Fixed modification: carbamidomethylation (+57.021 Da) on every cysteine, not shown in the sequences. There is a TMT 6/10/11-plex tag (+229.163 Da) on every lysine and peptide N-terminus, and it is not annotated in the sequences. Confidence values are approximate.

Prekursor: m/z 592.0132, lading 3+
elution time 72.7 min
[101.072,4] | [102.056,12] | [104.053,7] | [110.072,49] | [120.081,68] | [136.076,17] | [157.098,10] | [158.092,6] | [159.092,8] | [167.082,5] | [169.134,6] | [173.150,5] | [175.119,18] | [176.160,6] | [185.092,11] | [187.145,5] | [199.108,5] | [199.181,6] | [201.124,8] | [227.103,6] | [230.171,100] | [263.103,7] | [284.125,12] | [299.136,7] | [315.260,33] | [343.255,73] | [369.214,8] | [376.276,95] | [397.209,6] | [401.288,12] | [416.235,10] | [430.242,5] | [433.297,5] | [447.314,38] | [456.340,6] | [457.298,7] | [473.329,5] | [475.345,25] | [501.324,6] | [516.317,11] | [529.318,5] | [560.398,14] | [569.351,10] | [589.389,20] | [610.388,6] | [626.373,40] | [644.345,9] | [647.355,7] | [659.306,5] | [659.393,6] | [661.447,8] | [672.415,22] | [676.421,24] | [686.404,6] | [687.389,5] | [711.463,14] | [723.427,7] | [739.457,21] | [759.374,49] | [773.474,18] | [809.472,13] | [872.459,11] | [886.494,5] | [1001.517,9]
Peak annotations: 102.06 immonium E, 120.08 immonium F, 157.10 internal-PS-CO, 167.08 internal-PS-H2O, 185.09 internal-PS, 199.11 internal-PE-CO, 227.10 internal-PE, 230.17 cleaved tag, 263.10 internal-FD, 284.13 internal-PEG, 299.14 internal-PSN, 315.26 a1, 343.26 b1, 376.28 y1, 397.21 internal-PEGL, 475.35 y2, 569.35 b3, 589.39 y3, 626.37 b4, 659.31 internal-PEGLFD, 659.39 y4-NH3, 676.42 y4, 711.46 a5, 739.46 b5, 773.47 y5
Best match: IPEGLFDPSNVK - 0.99
Mods: only the fixed ones
Chemical formula: C76[13C]8H134N16[15N]2O23
Precursor error: +5.6 ppm
Bond coverage: 9 of 11
Precursor neutral mass: 1773.018 Da
Order not fixed by the main ion series: P2-E3, F6-D7

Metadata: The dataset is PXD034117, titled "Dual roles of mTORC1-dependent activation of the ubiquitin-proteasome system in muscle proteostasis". In terms of species, the sample is from Mus musculus. Sample conditions: material: skeletal muscle. Proteins were proteolysed with trypsin. Which instrument? Q Exactive HF.